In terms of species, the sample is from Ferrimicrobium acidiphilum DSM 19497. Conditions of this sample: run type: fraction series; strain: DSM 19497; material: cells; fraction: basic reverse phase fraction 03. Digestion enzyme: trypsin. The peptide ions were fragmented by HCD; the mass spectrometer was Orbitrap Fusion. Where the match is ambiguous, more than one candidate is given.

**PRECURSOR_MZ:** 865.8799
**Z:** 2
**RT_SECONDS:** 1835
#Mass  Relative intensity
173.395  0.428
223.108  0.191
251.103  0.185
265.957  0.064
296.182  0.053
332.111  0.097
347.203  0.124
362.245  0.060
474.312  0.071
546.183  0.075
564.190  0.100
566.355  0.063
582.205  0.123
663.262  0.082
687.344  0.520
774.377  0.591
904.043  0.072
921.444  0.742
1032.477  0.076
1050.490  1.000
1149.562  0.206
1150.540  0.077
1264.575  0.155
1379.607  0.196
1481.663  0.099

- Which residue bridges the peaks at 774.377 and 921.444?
  The residue matching the gap of 147.067 is phenylalanine (F), residue mass 147.068.

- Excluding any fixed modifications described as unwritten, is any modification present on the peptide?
  No reportable modification.

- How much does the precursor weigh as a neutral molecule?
  1729.745 Da. Working: subtract the proton mass 1.00728 from the m/z, then multiply by 2.

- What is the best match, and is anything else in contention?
  SYTDDVEFSPQDATR, 0.99

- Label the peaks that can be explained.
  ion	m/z
y9	1050.490
y8	921.444
y7	774.377
y6	687.344
y10	1149.562
y12	1379.607
a2	223.108
b2	251.103
y11	1264.575
y3	347.203
b5	582.205
b5-18	564.190
int(TDD)	332.111
b6-18	663.262
y9-18	1032.477

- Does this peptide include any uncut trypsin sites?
  The peptide contains none.